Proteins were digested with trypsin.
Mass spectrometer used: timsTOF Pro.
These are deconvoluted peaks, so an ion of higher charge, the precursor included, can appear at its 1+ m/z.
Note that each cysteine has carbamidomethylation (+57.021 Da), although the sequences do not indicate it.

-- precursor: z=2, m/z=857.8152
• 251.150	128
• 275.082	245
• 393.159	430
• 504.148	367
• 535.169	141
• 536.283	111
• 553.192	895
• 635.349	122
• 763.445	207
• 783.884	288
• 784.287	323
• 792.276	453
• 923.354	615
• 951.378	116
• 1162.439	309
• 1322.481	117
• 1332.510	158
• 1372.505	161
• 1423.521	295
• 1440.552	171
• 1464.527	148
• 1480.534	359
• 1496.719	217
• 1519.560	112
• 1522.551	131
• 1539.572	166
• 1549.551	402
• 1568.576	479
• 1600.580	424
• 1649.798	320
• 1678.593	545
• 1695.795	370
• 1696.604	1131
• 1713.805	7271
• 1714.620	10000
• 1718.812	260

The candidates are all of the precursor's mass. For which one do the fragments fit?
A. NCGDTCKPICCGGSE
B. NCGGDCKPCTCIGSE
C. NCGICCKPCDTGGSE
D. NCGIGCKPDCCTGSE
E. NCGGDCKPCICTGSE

Best fit: E
Matches (b and y ions) = 6 for A, 9 for B, 6 for C, 10 for D and 13 for E.

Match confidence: 99%
Marked peaks: 393.16 y4; 553.19 y5; 923.35 y8; 1440.55 y13; 1600.58 y14; 275.08 b2; 504.15 b5; 792.28 b7; 1162.44 b10; 1322.48 b11; 1423.52 b12; 1480.53 b13; 784.29 b14++; 1549.55 b14-H2O; 1714.62 p